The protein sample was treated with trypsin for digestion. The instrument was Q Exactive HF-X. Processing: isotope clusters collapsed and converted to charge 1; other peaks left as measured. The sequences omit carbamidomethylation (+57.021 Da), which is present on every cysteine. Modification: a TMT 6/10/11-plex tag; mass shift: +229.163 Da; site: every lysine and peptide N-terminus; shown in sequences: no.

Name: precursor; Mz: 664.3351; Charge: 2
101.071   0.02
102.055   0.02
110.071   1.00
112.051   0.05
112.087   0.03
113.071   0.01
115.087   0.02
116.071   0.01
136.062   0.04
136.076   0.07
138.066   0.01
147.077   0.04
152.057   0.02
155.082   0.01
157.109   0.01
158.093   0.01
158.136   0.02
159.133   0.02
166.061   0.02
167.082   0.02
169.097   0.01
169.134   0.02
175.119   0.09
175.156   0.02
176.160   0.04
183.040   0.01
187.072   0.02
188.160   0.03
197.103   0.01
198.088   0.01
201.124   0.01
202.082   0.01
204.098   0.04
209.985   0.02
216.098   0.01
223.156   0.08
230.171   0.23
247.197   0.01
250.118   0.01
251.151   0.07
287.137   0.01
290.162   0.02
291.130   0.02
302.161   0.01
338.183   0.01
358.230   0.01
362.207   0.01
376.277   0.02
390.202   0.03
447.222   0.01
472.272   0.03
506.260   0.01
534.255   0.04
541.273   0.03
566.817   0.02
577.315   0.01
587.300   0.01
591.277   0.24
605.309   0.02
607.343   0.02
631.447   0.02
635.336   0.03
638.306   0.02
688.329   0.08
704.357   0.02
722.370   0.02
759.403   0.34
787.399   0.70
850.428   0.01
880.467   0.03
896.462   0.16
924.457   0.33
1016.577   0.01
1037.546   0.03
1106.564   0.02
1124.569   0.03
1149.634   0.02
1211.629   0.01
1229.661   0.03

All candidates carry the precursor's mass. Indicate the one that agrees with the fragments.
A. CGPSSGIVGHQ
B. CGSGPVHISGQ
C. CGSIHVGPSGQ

B = CGSGPVHISGQ. b and y ions matched in the spectrum: 3 for A, 13 for B and 8 for C.

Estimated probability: 0.99
Peak identities:
| m/z | ion |
|---|---|
| 101.07 | immonium Q |
| 110.07 | immonium H |
| 147.08 | y1 |
| 155.08 | internal GP |
| 187.07 | y2-NH3 |
| 201.12 | internal IS |
| 202.08 | internal GSG |
| 204.10 | y2 |
| 223.16 | internal HI-CO |
| 230.17 | tag ion |
| 251.15 | internal HI |
| 291.13 | y3 |
| 338.18 | internal HIS |
| 362.21 | a1 |
| 390.20 | b1 |
| 447.22 | b2 |
| 506.26 | a3 |
| 534.26 | b3 |
| 541.27 | y5 |
| 591.28 | b4 |
| 688.33 | b5 |
| 759.40 | a6 |
| 787.40 | b6 |
| 896.46 | a7 |
| 924.46 | b7 |
| 1037.55 | b8 |
| 1106.56 | b9-H2O |
| 1124.57 | b9 |